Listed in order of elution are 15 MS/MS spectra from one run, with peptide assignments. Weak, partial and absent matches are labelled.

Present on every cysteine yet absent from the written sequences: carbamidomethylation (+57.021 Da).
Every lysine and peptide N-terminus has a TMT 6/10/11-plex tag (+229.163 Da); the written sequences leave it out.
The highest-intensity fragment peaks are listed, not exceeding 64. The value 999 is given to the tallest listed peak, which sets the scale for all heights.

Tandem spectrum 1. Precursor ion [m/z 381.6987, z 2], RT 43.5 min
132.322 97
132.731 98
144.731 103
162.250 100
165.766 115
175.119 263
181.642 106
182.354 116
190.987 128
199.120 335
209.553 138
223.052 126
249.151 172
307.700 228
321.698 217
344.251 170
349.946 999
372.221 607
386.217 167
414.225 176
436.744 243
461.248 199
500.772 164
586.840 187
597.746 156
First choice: unknown

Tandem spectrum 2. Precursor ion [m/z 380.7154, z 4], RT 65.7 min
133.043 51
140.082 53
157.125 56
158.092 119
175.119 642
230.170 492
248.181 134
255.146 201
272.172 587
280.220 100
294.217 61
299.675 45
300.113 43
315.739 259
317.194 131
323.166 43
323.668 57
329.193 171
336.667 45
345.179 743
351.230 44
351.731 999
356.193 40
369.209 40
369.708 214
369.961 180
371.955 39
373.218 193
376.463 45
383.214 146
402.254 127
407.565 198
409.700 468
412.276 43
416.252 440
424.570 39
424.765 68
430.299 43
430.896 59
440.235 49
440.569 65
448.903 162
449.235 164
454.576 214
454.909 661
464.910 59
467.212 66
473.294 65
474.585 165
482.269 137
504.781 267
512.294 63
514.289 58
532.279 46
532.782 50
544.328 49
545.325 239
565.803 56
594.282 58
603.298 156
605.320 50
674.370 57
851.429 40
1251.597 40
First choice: KDECRTPR
Estimated confidence: 90%
Elemental formula: C57[13C]8H112N18[15N]2O19S; Monoisotopic mass: 1518.8342 Da; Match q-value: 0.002
Annotation:
175.119  y(1)
272.172  y(2)
373.218  y(3)
345.179  y(5)^2
409.700  y(6)^2
467.212  y(7)^2
294.217  b(1)^2
351.731  b(2)^2
416.252  b(3)^2
383.214  b(5)^3
158.092  y(1)-17
255.146  y(2)-17
356.193  y(3)-17
512.294  y(4)-17
336.667  y(5)-17^2
565.803  b(5)-17^2
376.463  parent-17^4
133.043  immonium C(cam)
230.170  intact tag

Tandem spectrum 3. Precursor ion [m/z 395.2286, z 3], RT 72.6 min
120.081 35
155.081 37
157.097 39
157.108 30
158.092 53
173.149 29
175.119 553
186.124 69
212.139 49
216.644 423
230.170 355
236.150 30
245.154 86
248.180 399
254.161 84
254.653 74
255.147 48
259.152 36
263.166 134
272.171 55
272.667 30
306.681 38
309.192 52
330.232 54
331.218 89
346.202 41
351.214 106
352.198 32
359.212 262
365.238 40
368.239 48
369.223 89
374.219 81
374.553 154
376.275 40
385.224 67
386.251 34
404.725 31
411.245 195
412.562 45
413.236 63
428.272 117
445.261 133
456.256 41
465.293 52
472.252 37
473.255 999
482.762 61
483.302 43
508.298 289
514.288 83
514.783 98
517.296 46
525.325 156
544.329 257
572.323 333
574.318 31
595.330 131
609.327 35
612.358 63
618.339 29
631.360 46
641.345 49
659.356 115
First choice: none found

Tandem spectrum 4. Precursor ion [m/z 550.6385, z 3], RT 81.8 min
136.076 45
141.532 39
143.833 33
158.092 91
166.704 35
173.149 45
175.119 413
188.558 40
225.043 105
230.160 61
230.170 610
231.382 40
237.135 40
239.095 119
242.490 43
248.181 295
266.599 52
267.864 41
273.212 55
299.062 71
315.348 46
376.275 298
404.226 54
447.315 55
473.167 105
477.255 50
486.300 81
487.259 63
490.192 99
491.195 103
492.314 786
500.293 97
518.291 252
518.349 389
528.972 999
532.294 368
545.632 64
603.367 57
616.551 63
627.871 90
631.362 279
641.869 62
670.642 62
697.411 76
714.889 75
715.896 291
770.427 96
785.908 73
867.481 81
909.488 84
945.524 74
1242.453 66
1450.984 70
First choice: no confident match

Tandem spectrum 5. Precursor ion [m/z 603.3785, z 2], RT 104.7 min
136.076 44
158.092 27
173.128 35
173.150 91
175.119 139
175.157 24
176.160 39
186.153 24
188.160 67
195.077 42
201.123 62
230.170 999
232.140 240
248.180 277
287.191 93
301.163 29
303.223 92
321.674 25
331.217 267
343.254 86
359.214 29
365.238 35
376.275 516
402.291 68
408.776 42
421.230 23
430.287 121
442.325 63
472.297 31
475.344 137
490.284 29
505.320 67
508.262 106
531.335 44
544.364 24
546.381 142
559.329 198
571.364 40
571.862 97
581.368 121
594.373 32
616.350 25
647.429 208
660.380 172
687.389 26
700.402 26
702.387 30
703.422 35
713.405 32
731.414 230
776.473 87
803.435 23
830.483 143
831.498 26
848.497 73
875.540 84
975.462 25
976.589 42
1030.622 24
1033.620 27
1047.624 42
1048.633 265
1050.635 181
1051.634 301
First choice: TVETAVK
Estimated confidence: 90%
Elemental formula: C48[13C]8H98N10[15N]2O16; Monoisotopic mass: 1204.7433 Da; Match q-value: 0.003
Annotation:
376.275  y(1)
475.344  y(2)
546.381  y(3)
647.429  y(4)
776.473  y(5)
875.540  y(6)
331.217  b(1)
430.287  b(2)
559.329  b(3)
660.380  b(4)
731.414  b(5)
830.483  b(6)
713.405  b(5)-18
303.223  a(1)
402.291  a(2)
531.335  a(3)
703.422  a(5)
594.373  parent-18^2
230.170  intact tag

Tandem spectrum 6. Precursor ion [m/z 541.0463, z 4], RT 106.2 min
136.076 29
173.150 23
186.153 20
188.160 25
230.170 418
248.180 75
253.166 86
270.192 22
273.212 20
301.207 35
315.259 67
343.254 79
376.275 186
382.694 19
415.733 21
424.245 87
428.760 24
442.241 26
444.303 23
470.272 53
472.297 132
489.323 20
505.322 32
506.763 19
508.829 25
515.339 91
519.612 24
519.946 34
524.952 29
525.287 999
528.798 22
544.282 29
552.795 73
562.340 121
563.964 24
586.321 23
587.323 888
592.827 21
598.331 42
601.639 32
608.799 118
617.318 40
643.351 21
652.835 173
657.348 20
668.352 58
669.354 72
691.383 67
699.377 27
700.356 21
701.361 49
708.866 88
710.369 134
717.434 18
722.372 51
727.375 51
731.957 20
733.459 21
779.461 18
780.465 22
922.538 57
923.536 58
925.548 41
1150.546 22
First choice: not identified

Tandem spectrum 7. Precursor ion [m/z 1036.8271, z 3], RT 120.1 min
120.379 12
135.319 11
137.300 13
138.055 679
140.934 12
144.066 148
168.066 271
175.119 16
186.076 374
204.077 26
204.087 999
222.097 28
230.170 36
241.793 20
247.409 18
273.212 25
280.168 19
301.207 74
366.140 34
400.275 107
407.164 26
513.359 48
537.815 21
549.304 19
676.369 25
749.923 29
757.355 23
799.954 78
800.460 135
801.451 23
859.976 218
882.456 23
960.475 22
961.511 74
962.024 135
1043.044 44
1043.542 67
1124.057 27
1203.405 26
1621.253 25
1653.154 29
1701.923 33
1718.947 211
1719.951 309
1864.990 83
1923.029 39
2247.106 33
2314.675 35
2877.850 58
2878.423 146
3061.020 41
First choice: not identified

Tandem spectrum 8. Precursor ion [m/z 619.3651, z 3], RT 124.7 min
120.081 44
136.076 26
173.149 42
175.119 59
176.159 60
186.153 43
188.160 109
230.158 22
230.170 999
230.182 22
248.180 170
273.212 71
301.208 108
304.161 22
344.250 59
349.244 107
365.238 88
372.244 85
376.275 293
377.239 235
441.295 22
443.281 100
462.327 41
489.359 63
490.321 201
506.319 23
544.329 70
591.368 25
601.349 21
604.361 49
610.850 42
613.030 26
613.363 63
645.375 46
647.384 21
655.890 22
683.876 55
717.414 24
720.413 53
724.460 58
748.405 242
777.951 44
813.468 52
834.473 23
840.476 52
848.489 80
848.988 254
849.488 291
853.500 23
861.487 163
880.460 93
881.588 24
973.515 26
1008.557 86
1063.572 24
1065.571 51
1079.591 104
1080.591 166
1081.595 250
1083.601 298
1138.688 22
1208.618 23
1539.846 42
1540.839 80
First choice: unassigned

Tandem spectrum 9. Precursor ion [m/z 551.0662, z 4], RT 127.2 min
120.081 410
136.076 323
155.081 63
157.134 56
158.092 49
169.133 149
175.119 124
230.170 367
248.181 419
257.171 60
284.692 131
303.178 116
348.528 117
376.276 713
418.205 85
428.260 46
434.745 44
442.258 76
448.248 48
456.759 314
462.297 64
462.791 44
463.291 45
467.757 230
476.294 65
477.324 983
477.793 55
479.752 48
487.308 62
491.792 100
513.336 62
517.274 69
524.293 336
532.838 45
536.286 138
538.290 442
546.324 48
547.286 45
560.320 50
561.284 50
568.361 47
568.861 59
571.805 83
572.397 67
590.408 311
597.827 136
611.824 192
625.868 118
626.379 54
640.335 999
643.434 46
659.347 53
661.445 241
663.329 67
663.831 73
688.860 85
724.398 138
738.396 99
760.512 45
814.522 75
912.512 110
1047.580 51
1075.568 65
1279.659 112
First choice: unknown

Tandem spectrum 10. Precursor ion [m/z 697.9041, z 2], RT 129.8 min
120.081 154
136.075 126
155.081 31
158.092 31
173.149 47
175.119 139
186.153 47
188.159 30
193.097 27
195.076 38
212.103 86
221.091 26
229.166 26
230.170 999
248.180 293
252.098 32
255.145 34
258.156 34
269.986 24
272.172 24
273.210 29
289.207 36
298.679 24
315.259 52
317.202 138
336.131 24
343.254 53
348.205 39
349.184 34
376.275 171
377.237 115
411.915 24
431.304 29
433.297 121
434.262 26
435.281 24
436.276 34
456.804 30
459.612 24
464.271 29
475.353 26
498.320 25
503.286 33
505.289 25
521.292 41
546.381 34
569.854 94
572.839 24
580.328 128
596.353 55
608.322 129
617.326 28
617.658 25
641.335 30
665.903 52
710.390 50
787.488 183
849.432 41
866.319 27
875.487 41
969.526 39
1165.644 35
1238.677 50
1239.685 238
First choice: SFGSPGSLGK
Estimated confidence: 90%
Elemental formula: C57[13C]8H105N13[15N]2O18; Monoisotopic mass: 1393.7971 Da; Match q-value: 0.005
Annotation:
376.275  y(1)
433.297  y(2)
546.381  y(3)
787.488  y(6)
317.202  b(1)
464.271  b(2)
521.292  b(3)
608.322  b(4)
849.432  b(7)
503.286  b(3)-18
289.207  a(1)
436.276  a(2)
580.328  a(4)
120.081  immonium F
230.170  intact tag

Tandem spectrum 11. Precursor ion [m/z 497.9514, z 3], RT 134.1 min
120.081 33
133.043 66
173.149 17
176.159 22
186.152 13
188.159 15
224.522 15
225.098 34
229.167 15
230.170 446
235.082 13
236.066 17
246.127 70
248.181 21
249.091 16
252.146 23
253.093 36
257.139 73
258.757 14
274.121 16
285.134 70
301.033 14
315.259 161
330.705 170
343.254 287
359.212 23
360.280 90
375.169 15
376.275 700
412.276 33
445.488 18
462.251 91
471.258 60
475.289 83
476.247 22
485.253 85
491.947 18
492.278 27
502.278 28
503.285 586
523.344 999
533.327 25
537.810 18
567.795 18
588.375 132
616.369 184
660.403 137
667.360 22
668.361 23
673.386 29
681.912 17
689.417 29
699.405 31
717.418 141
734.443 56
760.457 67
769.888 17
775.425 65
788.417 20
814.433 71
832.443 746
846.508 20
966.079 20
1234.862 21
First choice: no confident match

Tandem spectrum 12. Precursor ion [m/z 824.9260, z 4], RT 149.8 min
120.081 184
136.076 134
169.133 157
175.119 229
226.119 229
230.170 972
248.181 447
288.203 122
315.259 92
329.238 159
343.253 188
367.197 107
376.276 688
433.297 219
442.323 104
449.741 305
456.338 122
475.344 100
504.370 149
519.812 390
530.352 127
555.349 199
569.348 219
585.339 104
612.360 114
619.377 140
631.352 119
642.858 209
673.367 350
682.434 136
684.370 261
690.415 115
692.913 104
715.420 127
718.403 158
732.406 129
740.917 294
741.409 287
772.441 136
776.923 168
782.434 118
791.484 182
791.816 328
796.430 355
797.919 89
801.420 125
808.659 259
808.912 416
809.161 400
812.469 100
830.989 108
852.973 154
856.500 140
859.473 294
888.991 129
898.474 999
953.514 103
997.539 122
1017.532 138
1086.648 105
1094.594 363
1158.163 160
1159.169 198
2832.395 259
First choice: no reliable match

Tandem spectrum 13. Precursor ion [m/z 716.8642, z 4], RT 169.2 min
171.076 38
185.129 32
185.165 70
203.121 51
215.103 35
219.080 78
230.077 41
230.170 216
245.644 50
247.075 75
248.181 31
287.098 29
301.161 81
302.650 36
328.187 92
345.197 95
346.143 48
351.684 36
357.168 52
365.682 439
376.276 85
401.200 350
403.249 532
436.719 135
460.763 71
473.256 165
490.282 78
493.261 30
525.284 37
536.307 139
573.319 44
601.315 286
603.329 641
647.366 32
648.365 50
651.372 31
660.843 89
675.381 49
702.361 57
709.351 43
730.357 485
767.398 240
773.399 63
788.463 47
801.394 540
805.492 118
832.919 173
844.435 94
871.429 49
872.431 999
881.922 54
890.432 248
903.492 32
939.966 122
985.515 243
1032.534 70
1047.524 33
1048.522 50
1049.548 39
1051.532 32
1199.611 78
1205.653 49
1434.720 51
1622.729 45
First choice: unknown

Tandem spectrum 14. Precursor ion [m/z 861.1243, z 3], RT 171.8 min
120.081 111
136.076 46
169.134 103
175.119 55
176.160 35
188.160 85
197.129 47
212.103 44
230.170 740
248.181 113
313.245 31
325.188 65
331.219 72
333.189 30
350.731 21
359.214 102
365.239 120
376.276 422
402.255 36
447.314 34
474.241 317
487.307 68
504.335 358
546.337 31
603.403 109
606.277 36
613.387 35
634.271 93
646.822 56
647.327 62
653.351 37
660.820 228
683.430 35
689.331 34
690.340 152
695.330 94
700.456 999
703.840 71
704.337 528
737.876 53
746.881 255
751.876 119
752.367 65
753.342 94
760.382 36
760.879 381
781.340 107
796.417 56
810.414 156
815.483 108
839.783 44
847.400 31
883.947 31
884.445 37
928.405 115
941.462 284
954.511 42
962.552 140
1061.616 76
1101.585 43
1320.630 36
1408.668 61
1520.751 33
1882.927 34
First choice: unassigned

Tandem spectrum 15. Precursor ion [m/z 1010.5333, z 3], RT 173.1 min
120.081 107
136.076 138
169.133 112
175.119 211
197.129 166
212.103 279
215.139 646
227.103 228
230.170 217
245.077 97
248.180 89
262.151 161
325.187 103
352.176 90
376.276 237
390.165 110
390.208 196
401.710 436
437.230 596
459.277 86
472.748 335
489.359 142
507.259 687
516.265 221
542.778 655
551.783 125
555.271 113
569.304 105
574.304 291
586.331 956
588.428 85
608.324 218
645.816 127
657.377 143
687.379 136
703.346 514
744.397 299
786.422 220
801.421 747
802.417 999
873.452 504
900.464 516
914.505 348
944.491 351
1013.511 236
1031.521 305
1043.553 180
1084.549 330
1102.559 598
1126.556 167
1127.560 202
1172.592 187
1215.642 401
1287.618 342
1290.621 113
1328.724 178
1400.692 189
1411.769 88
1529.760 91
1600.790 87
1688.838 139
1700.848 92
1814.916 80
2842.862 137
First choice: no peptide assigned

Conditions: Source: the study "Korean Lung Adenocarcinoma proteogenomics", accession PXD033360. This one is from Homo sapiens. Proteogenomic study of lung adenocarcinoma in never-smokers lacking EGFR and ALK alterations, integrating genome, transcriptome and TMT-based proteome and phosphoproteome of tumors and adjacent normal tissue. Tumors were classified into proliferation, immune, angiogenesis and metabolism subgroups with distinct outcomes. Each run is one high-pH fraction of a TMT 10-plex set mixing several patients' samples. The sample: material: lung tissue; clinical group: never-smoker lung adenocarcinoma without EGFR or ALK alteration; extract: tryptic peptides, high-pH reversed-phase fraction, global proteome; fraction: 17. The digestion used trypsin. Mass spectrometer Q Exactive, fragmentation HCD.